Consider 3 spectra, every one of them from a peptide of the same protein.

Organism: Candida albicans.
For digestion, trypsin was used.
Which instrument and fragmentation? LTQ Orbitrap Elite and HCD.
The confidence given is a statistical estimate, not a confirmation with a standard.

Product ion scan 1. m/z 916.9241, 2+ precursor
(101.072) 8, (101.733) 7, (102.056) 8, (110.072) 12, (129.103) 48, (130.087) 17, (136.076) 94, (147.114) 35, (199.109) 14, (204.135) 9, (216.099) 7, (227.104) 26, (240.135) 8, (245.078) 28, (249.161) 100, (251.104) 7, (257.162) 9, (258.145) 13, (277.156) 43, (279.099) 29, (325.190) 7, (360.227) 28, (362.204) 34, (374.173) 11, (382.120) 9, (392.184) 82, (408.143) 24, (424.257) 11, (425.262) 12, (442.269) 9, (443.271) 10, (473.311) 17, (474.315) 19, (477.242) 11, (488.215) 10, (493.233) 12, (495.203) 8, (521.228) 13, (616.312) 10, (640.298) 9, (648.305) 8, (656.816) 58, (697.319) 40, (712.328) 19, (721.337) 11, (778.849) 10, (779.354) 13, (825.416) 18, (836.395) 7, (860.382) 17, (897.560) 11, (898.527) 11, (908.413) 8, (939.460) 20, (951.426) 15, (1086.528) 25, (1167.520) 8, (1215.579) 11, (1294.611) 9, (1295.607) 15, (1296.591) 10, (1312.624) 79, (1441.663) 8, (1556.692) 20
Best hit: IYDEPEFNKGYDSQK, 99%
Peak annotations:
ion	m/z
y1+	147.11
y3+	362.20
y5+	640.30
y6+	697.32
y7+	825.42
y8+	939.46
y9+	1086.53
y10+	1215.58
y11+	1312.62
y11++	656.82
y12+	1441.66
y12++	721.34
y13+	1556.69
y13++	778.85
y14++	860.38
b2+	277.16
b3+	392.18
b4+	521.23
y1-H2O+	129.10
y1-NH3+	130.09
y2-H2O+	257.16
y2-NH3+	258.15
y11-H2O+	1294.61
y11-NH3+	1295.61
y11-NH3++	648.31
y12-H2O++	712.33
b3-H2O+	374.17
a2+	249.16
a4+	493.23
prec-NH3++	908.41
EP-CO internal	199.11
SQ internal	216.10
EP internal	227.10
DE internal	245.08
YD-CO internal	251.10
YD internal	279.10
YDE internal	408.14
PEFN internal	488.22
PEFNK internal	616.31
immonium Q	101.07
immonium E	102.06
immonium Y	136.08
y13++ isotope	779.35

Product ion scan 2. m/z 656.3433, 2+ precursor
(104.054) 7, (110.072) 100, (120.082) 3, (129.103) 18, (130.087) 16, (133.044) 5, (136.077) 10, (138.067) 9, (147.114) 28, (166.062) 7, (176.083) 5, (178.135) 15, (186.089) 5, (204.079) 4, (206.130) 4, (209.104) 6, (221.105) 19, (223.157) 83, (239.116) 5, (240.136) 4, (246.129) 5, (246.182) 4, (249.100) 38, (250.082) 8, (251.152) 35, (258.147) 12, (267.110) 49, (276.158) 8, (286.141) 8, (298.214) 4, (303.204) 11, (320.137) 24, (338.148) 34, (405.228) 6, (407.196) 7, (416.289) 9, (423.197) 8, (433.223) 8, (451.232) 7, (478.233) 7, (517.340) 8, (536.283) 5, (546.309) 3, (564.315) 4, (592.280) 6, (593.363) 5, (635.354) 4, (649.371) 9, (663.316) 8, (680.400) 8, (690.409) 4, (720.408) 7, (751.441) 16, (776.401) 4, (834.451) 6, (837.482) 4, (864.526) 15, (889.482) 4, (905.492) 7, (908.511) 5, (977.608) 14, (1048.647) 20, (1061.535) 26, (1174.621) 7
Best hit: HIGDLLANAMEK, 99%
Peak annotations:
ion	m/z
y1+	147.11
y2+	276.16
y3+	407.20
y4+	478.23
y5+	592.28
y6+	663.32
y7+	776.40
y8+	889.48
y10+	1061.54
y11+	1174.62
b2+	251.15
b4+	423.20
b5+	536.28
b6+	649.37
b7+	720.41
b8+	834.45
b9+	905.49
y1-H2O+	129.10
y1-NH3+	130.09
y2-H2O+	258.15
a2+	223.16
AN internal	186.09
IGD internal	286.14
LLA internal	298.21
immonium M	104.05
immonium H	110.07

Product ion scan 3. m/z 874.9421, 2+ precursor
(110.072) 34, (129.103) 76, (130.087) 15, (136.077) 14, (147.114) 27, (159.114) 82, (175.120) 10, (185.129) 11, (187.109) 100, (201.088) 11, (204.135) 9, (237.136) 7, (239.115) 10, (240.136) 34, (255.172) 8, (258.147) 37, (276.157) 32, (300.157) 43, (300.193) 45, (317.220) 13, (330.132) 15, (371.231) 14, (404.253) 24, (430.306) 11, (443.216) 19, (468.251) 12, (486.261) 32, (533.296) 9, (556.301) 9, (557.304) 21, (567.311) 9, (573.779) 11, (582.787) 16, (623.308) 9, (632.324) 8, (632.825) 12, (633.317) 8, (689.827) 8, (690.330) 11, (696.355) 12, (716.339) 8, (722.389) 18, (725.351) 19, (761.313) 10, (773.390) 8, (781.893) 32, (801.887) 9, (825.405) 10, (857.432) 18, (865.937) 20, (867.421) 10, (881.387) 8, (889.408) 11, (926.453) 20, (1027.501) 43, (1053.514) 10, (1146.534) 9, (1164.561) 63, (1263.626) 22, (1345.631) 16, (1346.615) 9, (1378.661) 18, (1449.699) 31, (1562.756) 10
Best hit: SVIADVHTTEYEKEK, 99%
Peak annotations:
ion	m/z
y1+	147.11
y2+	276.16
y3+	404.25
y4+	533.30
y5+	696.36
y6+	825.41
y7+	926.45
y8+	1027.50
y9+	1164.56
y9++	582.79
y10+	1263.63
y10++	632.32
y11+	1378.66
y11++	689.83
y12+	1449.70
y12++	725.35
y13++	781.89
b2+	187.11
b3+	300.19
b4+	371.23
b5+	486.26
b7+	722.39
b10+	1053.51
b12+	1345.63
b14++	801.89
y1-H2O+	129.10
y1-NH3+	130.09
y2-H2O+	258.15
y9-H2O+	1146.53
y9-H2O++	573.78
y10-H2O++	623.31
y12-H2O++	716.34
y13-NH3++	773.39
b5-H2O+	468.25
b6-H2O+	567.31
a2+	159.11
prec-H2O++	865.94
IA internal	185.13
VH internal	237.14
HT internal	239.12
IAD internal	300.16
immonium H	110.07
immonium Y	136.08
y11++ isotope	690.33

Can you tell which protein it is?
Heat shock protein 60, mitochondrial (HSP60, O74261).

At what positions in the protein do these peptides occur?
HIGDLLANAMEK (173-184), SVIADVHTTEYEKEK (367-381), IYDEPEFNKGYDSQK (488-502).

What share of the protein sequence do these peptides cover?
A total of 42 of 566 residues (7%).